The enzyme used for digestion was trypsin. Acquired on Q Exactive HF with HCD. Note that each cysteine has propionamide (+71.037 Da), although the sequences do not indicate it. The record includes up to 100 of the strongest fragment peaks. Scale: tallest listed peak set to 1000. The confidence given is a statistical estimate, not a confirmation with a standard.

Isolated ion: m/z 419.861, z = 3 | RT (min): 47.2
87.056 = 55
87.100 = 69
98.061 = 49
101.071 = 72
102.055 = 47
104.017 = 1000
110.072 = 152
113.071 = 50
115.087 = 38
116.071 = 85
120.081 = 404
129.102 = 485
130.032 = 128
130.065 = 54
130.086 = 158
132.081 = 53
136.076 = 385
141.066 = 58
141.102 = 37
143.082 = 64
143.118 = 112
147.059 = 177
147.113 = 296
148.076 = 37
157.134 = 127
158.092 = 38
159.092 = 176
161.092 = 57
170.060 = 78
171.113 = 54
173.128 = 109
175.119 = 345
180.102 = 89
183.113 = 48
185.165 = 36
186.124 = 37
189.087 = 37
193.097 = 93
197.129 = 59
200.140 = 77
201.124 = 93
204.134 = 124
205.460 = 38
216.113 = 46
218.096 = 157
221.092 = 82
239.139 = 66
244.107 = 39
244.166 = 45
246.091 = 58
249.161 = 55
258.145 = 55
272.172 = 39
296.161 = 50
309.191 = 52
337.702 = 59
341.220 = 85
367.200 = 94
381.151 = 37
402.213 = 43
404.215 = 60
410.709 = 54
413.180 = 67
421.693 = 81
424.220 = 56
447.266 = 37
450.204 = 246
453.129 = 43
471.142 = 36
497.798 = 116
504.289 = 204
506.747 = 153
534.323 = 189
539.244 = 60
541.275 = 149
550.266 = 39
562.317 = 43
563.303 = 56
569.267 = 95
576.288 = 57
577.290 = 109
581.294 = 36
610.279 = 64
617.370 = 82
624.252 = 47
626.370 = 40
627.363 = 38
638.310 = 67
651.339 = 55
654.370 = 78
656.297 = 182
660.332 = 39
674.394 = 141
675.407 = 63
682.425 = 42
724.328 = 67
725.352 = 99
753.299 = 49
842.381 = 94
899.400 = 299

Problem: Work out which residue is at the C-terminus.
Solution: The residue is lysine (K).

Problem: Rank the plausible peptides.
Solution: {"CALGWDHQEK": "very strong, 99%"}

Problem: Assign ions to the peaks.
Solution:
y1-H2O	129.102
y7	899.400
y1	147.113
y7++	450.204
y5	656.297
a1	147.059
W immonium	159.092
y1-NH3	130.086
a2	218.096
y8++	506.747
H immonium	110.072
y4	541.275
y6	842.381
y6++	421.693
Q immonium	101.071
y6-NH3++	413.180
y3	404.215
b2	246.091
y2-H2O	258.145
E immonium	102.055
internal DHQ	381.151